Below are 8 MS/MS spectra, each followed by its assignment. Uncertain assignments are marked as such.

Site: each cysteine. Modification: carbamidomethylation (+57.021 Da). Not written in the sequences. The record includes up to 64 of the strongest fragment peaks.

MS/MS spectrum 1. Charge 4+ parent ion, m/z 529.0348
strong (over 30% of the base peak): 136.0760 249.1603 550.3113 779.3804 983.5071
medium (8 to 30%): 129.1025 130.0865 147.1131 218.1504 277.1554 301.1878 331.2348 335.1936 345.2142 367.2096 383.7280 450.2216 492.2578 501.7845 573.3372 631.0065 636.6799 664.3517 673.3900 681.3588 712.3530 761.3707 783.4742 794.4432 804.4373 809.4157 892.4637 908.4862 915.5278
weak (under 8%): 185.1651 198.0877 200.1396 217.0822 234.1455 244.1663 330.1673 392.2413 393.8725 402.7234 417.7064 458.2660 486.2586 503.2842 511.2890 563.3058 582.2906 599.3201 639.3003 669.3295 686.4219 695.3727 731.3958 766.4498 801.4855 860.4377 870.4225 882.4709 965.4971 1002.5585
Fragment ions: -
Sequences that fit: no confident match

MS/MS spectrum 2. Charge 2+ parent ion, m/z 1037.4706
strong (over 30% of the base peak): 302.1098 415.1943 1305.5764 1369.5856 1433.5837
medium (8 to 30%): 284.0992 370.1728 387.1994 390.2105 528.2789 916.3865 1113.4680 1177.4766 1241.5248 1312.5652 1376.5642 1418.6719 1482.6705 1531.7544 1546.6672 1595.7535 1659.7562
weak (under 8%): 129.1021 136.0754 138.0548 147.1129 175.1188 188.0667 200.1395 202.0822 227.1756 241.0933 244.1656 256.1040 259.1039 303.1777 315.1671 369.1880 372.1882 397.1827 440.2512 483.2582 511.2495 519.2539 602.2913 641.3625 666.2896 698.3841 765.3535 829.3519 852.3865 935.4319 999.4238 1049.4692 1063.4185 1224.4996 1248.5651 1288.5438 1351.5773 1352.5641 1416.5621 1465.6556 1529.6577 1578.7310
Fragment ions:
136.0754	imm Y
175.1188	y1
227.1756	internal-IL
303.1777	y3
390.2105	y4
511.2495	b5-NH3
519.2539	y5
602.2913	y6-CH4SO
641.3625	b6
666.2896	y6
698.3841	b7
765.3535	y7-CH4SO
829.3519	y7
852.3865	y8-CH4SO
916.3865	y8
935.4319	y17-H2O++
999.4238	y9-CH4SO
1063.4185	y9
1113.4680	y10-CH4SO
1177.4766	y10
1241.5248	y11-CH4SO
1312.5652	y12-CH4SO
1369.5856	y13-CH4SO
1376.5642	y12
1416.5621	y13-NH3
1433.5837	y13
1482.6705	y14-CH4SO
1529.6577	y14-NH3
1546.6672	y14
1595.7535	y15-CH4SO
1659.7562	y15
Sequences that fit:
* [Acetyl]-GSN[Deamidated]ILLGAQNM[Oxidation]SYM[Oxidation]ESGAR	90%
Calculated mass: 2072.9143 Da
Mass error: +5.9 ppm
Residues whose order the peaks leave open: G1-I4, A8-Q9, G17-A18

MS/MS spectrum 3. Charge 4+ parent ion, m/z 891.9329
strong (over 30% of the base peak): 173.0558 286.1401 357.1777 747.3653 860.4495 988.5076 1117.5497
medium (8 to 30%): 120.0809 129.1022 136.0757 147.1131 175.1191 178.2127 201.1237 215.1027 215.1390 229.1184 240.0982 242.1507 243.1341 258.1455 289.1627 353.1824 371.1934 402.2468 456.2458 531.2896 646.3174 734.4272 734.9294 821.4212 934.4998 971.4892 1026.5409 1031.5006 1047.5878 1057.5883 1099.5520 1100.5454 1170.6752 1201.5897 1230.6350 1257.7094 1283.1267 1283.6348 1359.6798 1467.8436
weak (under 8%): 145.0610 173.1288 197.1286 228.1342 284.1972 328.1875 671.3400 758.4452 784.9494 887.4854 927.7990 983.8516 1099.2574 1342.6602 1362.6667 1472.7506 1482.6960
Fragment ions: -
Sequences that fit: no peptide assigned

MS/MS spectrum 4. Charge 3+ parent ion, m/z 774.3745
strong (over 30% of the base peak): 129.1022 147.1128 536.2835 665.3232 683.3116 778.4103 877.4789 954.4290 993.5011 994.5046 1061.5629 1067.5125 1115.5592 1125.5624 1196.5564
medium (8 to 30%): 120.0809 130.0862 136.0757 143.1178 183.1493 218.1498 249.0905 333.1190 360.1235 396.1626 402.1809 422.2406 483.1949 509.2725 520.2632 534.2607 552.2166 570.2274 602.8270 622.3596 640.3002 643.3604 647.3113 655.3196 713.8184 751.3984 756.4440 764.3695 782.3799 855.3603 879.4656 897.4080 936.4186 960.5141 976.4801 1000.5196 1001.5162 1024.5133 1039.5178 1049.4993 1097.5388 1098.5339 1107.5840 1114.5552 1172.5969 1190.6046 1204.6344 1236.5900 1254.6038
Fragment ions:
120.0809	imm F
129.1022	y1-H2O
130.0862	y1-NH3
147.1128	y1
218.1498	y2
249.0905	internal-TM[Oxidation]
396.1626	b4
422.2406	y4
483.1949	b5
534.2607	b11++
536.2835	y5
552.2166	b6-H2O
570.2274	b6
640.3002	b13-H2O++
647.3113	y6-H2O
655.3196	a7
665.3232	y6
683.3116	b7
713.8184	b14-H2O++
764.3695	b8-H2O
778.4103	y7
782.3799	b8
877.4789	y8
897.4080	b9
936.4186	b10-H2O
954.4290	b10
960.5141	y9-CH4SO
1024.5133	y9
1039.5178	a11
1049.4993	b11-H2O
1061.5629	y10-CH4SO
1067.5125	b11
1125.5624	y10
1190.6046	y11-CH4SO
1196.5564	b12
1236.5900	y11-H2O
1254.6038	y11
Sequences that fit:
* GNSHSSIVDGLETM[Oxidation]VLENGFAK	99%
Calculated mass: 2320.1005 Da
Mass error: +0.5 ppm
Residues whose order the peaks leave open: G1-H4, G19-F20

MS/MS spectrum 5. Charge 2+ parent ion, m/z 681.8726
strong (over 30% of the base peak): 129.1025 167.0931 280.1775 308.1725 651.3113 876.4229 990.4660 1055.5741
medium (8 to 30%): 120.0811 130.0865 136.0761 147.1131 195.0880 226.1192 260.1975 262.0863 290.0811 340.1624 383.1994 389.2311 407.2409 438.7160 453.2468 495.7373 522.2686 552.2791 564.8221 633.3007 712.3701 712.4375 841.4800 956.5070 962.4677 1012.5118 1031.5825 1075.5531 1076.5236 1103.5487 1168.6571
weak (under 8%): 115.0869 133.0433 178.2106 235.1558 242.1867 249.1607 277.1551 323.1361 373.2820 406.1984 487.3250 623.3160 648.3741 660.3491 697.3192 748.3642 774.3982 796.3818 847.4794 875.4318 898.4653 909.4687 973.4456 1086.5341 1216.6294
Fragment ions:
120.0811	imm F
129.1025	y1-H2O
130.0865	y1-NH3
147.1131	y1
226.1192	b2-H2O
242.1867	y2-H2O
260.1975	y2
373.2820	y3
438.7160	b7++
487.3250	y4
495.7373	b8++
552.2791	b9++
748.3642	b6
876.4229	b7
962.4677	a8
973.4456	b8-NH3
990.4660	b8
1075.5531	a9
1086.5341	b9-NH3
1103.5487	b9
1216.6294	b10
Sequences that fit:
* KN[Deamidated]KNFDQNLLK	55%
* KNKN[Deamidated]FDQNLLK	40%
The doubt is over which residue is modified.

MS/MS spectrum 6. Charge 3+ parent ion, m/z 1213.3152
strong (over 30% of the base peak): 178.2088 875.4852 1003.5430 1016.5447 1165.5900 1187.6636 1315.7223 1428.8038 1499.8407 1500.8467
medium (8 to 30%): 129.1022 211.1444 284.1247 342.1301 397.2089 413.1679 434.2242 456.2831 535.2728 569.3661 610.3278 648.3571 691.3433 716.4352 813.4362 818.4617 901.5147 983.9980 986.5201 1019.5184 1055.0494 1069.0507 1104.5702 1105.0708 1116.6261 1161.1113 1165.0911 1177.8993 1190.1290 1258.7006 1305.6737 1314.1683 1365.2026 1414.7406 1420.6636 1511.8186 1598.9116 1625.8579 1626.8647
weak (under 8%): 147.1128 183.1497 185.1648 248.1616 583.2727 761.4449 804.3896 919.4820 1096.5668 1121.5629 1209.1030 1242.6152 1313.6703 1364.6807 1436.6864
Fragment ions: -
Sequences that fit: unassigned

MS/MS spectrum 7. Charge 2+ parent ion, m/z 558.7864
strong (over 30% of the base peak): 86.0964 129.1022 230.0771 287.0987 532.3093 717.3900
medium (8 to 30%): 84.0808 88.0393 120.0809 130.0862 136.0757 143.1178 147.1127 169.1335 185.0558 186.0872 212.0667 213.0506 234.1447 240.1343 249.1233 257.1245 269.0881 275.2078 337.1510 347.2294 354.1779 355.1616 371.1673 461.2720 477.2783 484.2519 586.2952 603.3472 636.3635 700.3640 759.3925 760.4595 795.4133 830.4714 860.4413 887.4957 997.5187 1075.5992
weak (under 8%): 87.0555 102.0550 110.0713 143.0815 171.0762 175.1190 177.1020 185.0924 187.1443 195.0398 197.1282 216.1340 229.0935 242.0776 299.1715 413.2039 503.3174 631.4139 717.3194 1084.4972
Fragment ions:
84.0808	imm K-NH3
86.0964	imm L/I
87.0555	a1
129.1022	y1-H2O
130.0862	y1-NH3
143.0815	internal-AA
147.1127	y1
186.0872	internal-NA
212.0667	b2-H2O
213.0506	b2-NH3
216.1340	y2-H2O
230.0771	b2
234.1447	y2
257.1245	internal-NAA
269.0881	b3-H2O
287.0987	b3
299.1715	internal-INA
347.2294	y3
371.1673	internal-NAAN
461.2720	y4
532.3093	y5
603.3472	y6
700.3640	y7-NH3
717.3900	y7
830.4714	y8
887.4957	y9
Sequences that fit:
* NN[Deamidated]GINAANLSK	70%
* N[Deamidated]NGINAANLSK	25%
The doubt is over which residue is modified.

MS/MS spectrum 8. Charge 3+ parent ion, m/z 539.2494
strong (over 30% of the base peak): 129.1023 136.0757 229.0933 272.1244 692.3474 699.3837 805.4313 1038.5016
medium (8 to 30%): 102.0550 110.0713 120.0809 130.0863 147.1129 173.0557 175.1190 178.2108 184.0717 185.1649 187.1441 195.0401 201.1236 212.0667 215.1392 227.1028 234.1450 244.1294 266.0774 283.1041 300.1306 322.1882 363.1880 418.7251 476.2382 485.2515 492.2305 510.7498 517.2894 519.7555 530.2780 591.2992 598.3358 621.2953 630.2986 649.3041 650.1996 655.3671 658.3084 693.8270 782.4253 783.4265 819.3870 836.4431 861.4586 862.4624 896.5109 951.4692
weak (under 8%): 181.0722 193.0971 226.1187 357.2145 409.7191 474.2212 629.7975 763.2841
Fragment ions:
110.0713	imm H
120.0809	imm F
136.0757	imm Y
175.1190	y1
187.1441	internal-TL-CO
212.0667	b2-NH3
215.1392	internal-TL
229.0933	b2
283.1041	b3-NH3
300.1306	b3
322.1882	y2
409.7191	y6-H2O++
418.7251	y6++
476.2382	y7++
485.2515	y3
510.7498	y8-H2O++
519.7555	y8++
598.3358	y4
629.7975	y10++
630.2986	y10++ M+1
649.3041	y11-H2O++
658.3084	y11++
693.8270	y12++
699.3837	y5
836.4431	y6
951.4692	y7
1038.5016	y8
Sequences that fit:
* NNAGGYSN[Deamidated]HTLYFR selected as M+1	99%
Calculated mass: 1613.7223 Da
Residues whose order the peaks leave open: G5-Y6

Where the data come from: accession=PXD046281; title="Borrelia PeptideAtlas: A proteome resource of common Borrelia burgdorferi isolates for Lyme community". Taxon: Borreliella burgdorferi. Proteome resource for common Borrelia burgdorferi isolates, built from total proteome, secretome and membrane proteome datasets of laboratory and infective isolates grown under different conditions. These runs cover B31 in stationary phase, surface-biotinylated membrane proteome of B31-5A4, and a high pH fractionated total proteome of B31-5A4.